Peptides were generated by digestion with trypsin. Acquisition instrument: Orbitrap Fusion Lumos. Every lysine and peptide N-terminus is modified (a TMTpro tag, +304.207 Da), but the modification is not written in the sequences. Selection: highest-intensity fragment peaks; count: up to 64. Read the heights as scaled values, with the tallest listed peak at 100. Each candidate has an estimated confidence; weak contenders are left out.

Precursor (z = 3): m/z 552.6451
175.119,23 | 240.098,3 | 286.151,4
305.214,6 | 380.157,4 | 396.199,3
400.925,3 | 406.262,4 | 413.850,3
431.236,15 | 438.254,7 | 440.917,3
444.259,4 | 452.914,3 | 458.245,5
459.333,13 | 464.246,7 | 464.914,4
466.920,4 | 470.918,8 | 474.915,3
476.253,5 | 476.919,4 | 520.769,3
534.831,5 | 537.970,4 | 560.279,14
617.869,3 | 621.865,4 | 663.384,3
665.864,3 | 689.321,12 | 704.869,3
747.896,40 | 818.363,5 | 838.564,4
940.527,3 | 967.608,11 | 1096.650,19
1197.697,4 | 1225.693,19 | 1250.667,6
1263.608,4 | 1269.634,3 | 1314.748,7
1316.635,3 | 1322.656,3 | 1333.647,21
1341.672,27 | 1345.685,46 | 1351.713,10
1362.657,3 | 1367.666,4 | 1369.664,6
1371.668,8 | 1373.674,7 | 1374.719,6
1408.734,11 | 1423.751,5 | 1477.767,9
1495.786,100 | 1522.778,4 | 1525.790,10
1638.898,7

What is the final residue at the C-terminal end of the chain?
It is arginine (R).

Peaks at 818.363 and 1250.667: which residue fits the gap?
Subtraction gives 432.304, which matches the residue mass of lysine (K) with a TMTpro tag (432.302).

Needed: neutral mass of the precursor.
M = (m/z − 1.00728) × 3 = 1654.913 Da.

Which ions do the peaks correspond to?
y(1)+ +R at 175.12, y(3)+ +QQ at 431.24, y(4)+ +E at 560.28, y(5)+ +E at 689.32, y(6)+ +E at 818.36, y(7)+ +K at 1250.67, b(1)+ +T at 406.26, b(2)+ +K at 838.56, b(3)+ +E at 967.61, b(4)+ +E at 1096.65, b(5)+ +E at 1225.69, y(2)-NH3+ at 286.15, a(5)+ at 1197.70, intact tag at 305.21

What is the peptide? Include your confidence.
TKEEEQQR - confident, 99%

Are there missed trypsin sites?
Missed sites: 1, after K2.

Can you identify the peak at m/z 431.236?
Assignment for m/z 431.236: y(3)+, i.e. the last 3 residues (QQR), charge 1+.

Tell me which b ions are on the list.
b1, b2, b3, b4 and b5.

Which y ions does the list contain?
y1, y3, y4, y5, y6 and y7.